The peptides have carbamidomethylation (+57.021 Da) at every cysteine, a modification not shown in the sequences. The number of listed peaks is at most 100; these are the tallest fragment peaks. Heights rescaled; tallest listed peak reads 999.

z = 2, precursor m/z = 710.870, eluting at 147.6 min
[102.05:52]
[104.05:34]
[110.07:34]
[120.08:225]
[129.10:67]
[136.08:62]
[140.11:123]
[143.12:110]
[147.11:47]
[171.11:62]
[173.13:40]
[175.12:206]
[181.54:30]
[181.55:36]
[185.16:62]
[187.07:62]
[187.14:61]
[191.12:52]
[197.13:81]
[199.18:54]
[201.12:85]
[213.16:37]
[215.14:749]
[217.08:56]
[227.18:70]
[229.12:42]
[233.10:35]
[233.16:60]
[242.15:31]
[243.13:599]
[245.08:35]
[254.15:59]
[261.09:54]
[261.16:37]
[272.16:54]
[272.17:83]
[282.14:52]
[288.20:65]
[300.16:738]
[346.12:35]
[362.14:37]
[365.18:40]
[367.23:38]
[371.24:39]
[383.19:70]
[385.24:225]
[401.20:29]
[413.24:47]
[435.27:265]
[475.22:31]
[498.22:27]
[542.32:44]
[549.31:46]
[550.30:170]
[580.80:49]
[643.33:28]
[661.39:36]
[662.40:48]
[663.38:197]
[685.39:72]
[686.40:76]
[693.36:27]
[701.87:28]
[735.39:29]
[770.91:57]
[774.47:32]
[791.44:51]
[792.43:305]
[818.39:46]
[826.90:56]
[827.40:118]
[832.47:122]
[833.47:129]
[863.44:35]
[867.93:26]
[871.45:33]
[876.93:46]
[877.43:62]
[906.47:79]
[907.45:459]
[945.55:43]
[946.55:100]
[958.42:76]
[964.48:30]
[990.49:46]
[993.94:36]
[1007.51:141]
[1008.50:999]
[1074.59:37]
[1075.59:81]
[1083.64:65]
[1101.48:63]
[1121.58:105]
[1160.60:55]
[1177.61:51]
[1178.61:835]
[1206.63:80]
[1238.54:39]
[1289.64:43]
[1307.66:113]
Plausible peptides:
#1 LEGLTDEIN(+0.98)FLR, 99%
Mods: deamidation on N9
Monoisotopic mass: 1419.7246 Da
Intensity explained: 67%
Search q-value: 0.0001
Neutral mass: 1419.725 Da
Stretches of unproven order: none
Assigned peaks: 175.12 = y1 +R, 288.20 = y2 +L, 435.27 = y3 +F, 550.30 = y4 +N(+0.98), 663.38 = y5 +I, 792.43 = y6 +E, 907.45 = y7 +D, 1008.50 = y8 +T, 1121.58 = y9 +L, 1178.61 = y10 +G, 1307.66 = y11 +E, 243.13 = b2 +LE, 300.16 = b3 +G, 413.24 = b4 +L, 990.49 = y8-H2O, 1160.60 = y10-H2O, 580.80 = y10-H2O++, 1289.64 = y11-H2O, 282.14 = b3-H2O, 215.14 = a2, 272.16 = a3, 385.24 = a4, 701.87 = precursor-H2O++, 143.12 = internal GL-CO, 171.11 = internal GL, 187.07 = internal EG, 201.12 = internal IN(+0.98)-CO, 217.08 = internal TD, 229.12 = internal IN(+0.98), 233.16 = internal FL-CO, 245.08 = internal DE, 261.16 = internal FL, 346.12 = internal TDE, 401.20 = internal EGLT, 102.05 = imm. E, 120.08 = imm. F

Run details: The study covers Escherichia coli and Homo sapiens. Sample conditions: strain: A549; material: cells; treatment: 4% formaldehyde fixation; dose: 1 mM labeling reagent; time: 30 min labeling; medium: Ham's F-12K with 10% FBS. Digestion of the proteins employed trypsin. How were the spectra acquired? On Orbitrap Eclipse, using HCD.